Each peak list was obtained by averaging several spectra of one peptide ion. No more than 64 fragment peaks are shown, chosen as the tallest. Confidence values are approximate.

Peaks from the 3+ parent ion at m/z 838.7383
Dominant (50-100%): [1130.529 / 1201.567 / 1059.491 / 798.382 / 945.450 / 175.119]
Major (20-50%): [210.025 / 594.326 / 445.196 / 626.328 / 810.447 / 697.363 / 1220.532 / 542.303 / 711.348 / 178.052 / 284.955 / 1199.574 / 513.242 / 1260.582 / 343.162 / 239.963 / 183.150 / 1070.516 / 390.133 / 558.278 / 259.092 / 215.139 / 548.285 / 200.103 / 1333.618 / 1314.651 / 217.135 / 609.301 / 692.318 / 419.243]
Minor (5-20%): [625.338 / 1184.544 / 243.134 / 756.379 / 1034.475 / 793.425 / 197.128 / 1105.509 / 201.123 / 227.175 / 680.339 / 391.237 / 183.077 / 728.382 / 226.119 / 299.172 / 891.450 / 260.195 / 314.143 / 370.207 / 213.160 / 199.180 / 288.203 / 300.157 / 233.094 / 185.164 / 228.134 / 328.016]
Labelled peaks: {"175.119": "y1 +R", "288.203": "y2 +I", "419.243": "y3 +M", "548.285": "y4 +E", "711.348": "y5 +Y", "798.382": "y6 +S", "945.450": "y7 +F", "1059.491": "y8 +N", "1130.529": "y9 +A", "1201.567": "y10 +A", "1314.651": "y11 +I", "200.103": "b2 +AQ", "1184.544": "y10-NH3", "183.077": "b2-NH3", "609.301": "b6-H2O", "680.339": "b7-H2O", "793.425": "b8-H2O", "215.139": "internal-EI-CO", "243.134": "internal-EI", "259.092": "internal-EE", "300.157": "internal-N(+0.98)AI", "370.207": "internal-IAAN", "390.133": "internal-MEE"}
Leading candidate: AQQN(+0.98)AIALMEEIAANFSYEMIR (likely) / AQQNAIALMEEIAAN(+0.98)FSYEMIR (long shot)
The site of the modification is ambiguous.
Protein: Glycerol-3-phosphate acyltransferase (plsB, P0A7A7) | Species: Escherichia coli

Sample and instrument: Organism(s): Escherichia coli. The fragmentation method was HCD.